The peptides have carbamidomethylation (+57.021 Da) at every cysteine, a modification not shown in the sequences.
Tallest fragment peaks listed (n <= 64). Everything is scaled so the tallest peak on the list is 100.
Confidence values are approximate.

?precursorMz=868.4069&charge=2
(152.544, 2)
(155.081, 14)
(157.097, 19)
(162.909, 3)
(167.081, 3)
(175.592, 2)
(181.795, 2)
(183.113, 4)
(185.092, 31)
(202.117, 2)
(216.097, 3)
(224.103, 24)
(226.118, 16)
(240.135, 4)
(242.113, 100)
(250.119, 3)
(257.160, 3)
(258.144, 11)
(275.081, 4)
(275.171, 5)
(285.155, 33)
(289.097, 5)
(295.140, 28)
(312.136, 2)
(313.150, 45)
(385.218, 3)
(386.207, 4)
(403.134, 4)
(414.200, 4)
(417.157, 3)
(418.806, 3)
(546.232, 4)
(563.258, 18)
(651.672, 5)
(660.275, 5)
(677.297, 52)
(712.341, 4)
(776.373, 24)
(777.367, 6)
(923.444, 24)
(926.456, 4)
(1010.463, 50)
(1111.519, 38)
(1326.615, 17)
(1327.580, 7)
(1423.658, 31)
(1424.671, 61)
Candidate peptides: {"SPGAPSQTSFVNCQQK": "high"}
PTMs: only the fixed ones | Theoretical neutral mass: 1734.7995 Da | Error: -0.2 ppm | Share of listed intensity explained: 84% | Bond coverage: 11 of 15 | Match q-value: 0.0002 | Observed mass: 1734.799 Da
What each peak is:
155.081: internal-PG
157.097: a2
167.081: b2-H2O
185.092: b2
216.097: internal-SQ
224.103: b3-H2O
226.118: internal-PGA
242.113: b3
257.160: y2-H2O
258.144: y2-NH3
275.081: internal-NC
275.171: y2
285.155: a4
289.097: internal-CQ
295.140: b4-H2O
313.150: b4
385.218: y3-H2O
386.207: y3-NH3
414.200: internal-PSQT
417.157: internal-CQQ
546.232: y4-NH3
563.258: y4
660.275: y5-NH3
677.297: y5
712.341: y12²⁺
776.373: y6
923.444: y7
1010.463: y8
1111.519: y9
1326.615: y11
1423.658: y12

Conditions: The study asks how the proteome of the anoxia-tolerant crucian carp responds to anoxia and reoxygenation. Brain, heart and liver from fish kept in normoxia, five days of anoxia, or five days of anoxia plus one day of reoxygenation (six fish per group) were analysed by label-free proteomics. Recorded for this sample: organism: Carassius carassius. Digest: trypsin. The instrument in this experiment was Q Exactive.